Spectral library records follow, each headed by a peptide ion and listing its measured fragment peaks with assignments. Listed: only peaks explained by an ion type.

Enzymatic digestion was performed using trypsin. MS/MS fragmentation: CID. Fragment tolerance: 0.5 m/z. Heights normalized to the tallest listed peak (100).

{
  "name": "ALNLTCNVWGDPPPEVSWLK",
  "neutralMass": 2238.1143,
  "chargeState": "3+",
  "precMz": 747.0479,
  "mass_to_charge": [478.2, 526.8, 533.3, 594.2, 643.0, 705.6, 829.4, 858.5, 914.5, 955.6, 1015.6, 1052.4, 1053.4, 1187.4, 1188.3],
  "rel_int": [10, 100, 5, 5, 9, 14, 10, 5, 8, 10, 7, 20, 12, 24, 13],
  "label": ["y8 2+", "y9 2+", "y4", "b11 2+", "b12 2+", "y12 2+", "b8", "y7", "y16 2+", "y8", "b9", "y9", "y9 iso1", "b11", "b11 iso1"]
}
P(correct): 99%